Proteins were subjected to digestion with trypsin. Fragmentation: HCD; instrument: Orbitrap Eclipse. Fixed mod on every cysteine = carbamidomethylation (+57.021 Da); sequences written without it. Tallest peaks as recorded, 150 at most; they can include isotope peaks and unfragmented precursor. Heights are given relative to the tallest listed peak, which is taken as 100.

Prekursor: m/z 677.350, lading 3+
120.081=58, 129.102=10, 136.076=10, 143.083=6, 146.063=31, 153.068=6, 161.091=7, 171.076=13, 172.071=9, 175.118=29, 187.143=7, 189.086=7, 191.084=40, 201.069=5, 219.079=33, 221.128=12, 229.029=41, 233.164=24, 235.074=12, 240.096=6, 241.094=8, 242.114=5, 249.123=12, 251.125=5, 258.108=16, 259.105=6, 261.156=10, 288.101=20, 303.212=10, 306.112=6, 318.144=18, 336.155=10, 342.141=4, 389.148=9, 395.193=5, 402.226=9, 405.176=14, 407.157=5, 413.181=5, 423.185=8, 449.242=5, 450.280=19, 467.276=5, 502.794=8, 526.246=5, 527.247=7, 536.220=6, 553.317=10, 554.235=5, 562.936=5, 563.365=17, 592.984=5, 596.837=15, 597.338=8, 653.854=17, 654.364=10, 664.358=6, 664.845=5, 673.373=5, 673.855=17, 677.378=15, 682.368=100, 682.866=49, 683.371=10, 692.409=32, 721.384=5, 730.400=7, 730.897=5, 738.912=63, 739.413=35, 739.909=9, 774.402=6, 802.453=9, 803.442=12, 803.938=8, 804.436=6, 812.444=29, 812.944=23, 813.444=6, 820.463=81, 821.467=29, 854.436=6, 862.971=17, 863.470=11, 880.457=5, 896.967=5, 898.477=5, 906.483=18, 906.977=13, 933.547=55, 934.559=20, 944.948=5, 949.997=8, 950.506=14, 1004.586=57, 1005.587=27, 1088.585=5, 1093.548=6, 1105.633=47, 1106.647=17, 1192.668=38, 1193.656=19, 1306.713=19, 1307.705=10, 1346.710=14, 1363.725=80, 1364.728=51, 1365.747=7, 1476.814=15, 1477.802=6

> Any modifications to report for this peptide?
Nope.

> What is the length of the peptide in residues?
Length: 18 residues.

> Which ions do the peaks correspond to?
y1 (175.118); y2 (303.212); y3 (450.280); y4 (563.365); y5 (692.409); y6 (820.463); y7 (933.547); y7^2+ (467.276); y8 (1004.586); y8^2+ (502.794); y9 (1105.633); y9^2+ (553.317); y10 (1192.668); y10^2+ (596.837); y11 (1306.713); y11^2+ (653.854); y12 (1363.725); y12^2+ (682.368); y13 (1476.814); y13^2+ (738.912); y14^2+ (812.444); y15^2+ (862.971); y16^2+ (906.483); y17^2+ (949.997); b2 (219.079); b3 (306.112); b4 (407.157); b5 (554.235); y6-18 (802.453); y6-17 (803.442); y6-17^2+ (402.226); y12-17 (1346.710); y12-18^2+ (673.373); y12-17^2+ (673.855); y13-17^2+ (730.400); b2-18 (201.069); b3-18 (288.101); b4-18 (389.148); b5-18 (536.220); a2 (191.084); ST-28 internal (161.091); ST-18 internal (171.076); GN internal (172.071); ST internal (189.086); TF-28 internal (221.128); FI-28 internal (233.164); QE-18 internal (240.096); GNS-18 internal (241.094); TF internal (249.123); QE internal (258.108); GNS internal (259.105); FI internal (261.156); STF-18 internal (318.144); STF internal (336.155); SSTF internal (423.185); STFI internal (449.242); immonium F (120.081); y10^2+ isotope (597.338); y12^2+ isotope (682.866); y12^2+ 2nd isotope (683.371); y13-17^2+ isotope (730.897); y13^2+ isotope (739.413); y13^2+ 2nd isotope (739.909); y14^2+ isotope (812.944); y14^2+ 2nd isotope (813.444); y6 isotope (821.467); y15^2+ isotope (863.470); y16^2+ isotope (906.977); y7 isotope (934.559); y17^2+ isotope (950.506); y8 isotope (1005.587); y11 isotope (1307.705); y12 isotope (1364.728)

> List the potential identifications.
1. MSSTFIGNSTAIQELFKR	0.95

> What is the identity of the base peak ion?
Peak at m/z 682.368, assigned y12^2+: the last 12 residues (GNSTAIQELFKR), charge 2+.

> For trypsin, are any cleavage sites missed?
The missed-cleavage count is 1, with no cut after K17.

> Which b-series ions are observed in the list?
b2, b3, b4 and b5.

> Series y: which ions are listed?
y1, y2, y3, y4, y5, y6, y7, y8, y9, y10, y11, y12, y13, y14, y15, y16 and y17.